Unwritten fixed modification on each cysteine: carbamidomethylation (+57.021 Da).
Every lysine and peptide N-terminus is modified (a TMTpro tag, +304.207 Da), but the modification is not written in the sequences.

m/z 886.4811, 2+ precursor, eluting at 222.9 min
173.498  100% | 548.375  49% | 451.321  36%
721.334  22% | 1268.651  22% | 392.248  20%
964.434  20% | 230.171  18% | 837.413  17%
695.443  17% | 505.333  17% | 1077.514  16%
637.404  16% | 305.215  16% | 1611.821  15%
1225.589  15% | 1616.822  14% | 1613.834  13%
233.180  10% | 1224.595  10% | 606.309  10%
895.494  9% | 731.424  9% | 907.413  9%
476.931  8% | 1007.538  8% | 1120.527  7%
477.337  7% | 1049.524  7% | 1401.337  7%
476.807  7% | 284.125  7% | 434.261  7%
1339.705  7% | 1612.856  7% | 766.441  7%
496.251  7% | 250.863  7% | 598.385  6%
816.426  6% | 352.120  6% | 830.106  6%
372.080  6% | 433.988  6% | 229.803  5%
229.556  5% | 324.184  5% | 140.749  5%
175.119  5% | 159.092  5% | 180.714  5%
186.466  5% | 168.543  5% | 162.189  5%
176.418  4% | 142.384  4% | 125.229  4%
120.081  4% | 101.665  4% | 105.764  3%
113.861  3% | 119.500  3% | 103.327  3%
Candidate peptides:
* EGDDWGIFPK: secure, 99%
Modifications: only the fixed ones; Elemental formula: C70[13C]14H124N14[15N]4O23; Monoisotopic mass: 1770.9438 Da; Error: +2.2 ppm; Matched intensity: 34%; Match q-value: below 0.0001; Neutral mass: 1770.948 Da; Order not shown by the fragments: G2-D3
What each peak is: 120.081 [F immonium], 159.092 [W immonium], 305.215 [intact tag], 434.261 [b1], 451.321 [y1], 548.375 [y2], 606.309 [b3], 695.443 [y3], 721.334 [b4], 907.413 [b5], 964.434 [b6], 1049.524 [a7], 1077.514 [b7], 1224.595 [b8], 1225.589 [b8 isotope]

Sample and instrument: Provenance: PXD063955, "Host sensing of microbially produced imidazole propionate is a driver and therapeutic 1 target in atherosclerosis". Sample species: Mus musculus. Enzymatic digestion was performed using trypsin. Tandem mass spectra were obtained on Orbitrap Fusion by means of HCD fragmentation.